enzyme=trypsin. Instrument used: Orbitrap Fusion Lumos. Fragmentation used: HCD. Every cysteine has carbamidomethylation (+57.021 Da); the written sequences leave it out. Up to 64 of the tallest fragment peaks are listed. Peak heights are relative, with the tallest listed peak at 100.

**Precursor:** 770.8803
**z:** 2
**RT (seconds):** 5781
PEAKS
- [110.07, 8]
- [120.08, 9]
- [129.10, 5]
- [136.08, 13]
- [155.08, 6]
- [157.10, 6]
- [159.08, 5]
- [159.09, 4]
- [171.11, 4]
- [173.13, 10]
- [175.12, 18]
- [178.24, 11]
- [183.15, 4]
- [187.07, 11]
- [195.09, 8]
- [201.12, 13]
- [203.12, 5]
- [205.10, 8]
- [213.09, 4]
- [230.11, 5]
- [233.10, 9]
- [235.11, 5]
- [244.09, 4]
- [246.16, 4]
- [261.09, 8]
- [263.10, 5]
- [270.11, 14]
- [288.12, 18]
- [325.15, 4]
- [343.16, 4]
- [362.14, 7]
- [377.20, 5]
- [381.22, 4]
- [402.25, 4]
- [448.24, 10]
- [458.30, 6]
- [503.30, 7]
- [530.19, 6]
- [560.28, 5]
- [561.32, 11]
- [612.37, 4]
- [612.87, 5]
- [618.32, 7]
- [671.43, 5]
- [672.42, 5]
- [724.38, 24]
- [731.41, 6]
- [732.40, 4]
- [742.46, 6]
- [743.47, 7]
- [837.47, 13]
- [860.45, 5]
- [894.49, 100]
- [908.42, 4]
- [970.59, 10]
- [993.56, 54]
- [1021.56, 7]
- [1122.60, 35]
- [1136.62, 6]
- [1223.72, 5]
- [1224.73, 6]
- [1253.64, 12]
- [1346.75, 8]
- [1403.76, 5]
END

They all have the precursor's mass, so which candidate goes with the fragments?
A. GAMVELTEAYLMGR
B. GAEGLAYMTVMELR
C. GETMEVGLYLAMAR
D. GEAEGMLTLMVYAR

Answer: C
Matched b and y ions by option: 1 for A, 1 for B, 13 for C and 3 for D.

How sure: 0.99
Fragment ions: y1 175.12, y2 246.16, y3 377.20, y4 448.24, y5 561.32, y6 724.38, y7 837.47, y8 894.49, y9 993.56, y10 1122.60, y11 1253.64, b2 187.07, b3 288.12, y11-H2O^2+ 618.32, b3-H2O 270.11, b5-H2O 530.19, a2 159.08, internal VG-CO 129.10, internal VG 157.10, internal GL 171.11, internal TM-CO 205.10, internal TM 233.10, internal ME 261.09, internal ETM 362.14, Y immonium 136.08